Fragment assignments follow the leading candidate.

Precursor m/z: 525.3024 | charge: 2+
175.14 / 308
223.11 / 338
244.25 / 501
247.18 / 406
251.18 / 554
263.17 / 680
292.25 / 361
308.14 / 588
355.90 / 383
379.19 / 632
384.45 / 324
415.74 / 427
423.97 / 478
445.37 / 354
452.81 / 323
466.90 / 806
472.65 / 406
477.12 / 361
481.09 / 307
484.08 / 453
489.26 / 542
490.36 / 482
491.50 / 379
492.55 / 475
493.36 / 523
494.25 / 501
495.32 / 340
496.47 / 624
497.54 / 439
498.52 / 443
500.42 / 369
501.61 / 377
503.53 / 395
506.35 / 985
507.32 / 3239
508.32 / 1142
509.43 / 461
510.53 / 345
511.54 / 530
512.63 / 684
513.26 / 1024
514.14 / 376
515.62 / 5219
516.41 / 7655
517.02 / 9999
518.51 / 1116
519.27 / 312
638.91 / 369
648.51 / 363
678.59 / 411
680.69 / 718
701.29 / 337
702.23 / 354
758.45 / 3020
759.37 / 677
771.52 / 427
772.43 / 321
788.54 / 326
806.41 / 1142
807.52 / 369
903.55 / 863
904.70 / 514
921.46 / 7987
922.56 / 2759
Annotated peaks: 244.25 (y2) | 758.45 (y8) | 921.46 (y9) | 292.25 (b2) | 648.51 (b6) | 806.41 (b8) | 903.55 (b9) | 788.54 (b8-H2O) | 507.32 (a5) | 516.41 (precursor-H2O²⁺) | 759.37 (y8+i) | 807.52 (b8+i) | 904.70 (b9+i) | 922.56 (y9+i)
Plausible peptides: {"KYGSVIASPK": "almost certain, 99%"}
Mods: none | Formula: C48H80N12O14 | Intensity explained: 43% | Bond coverage: 5 of 9 | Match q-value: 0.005 | Residues the ladder does not order: G3-I6, A7-S8

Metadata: Species in the dataset: Bathymodiolus thermophilus and Bathymodiolus azoricus. Recorded for this sample: material: gill tissue. enzyme=trypsin. MS2 resolution: low (0.5 m/z tolerance).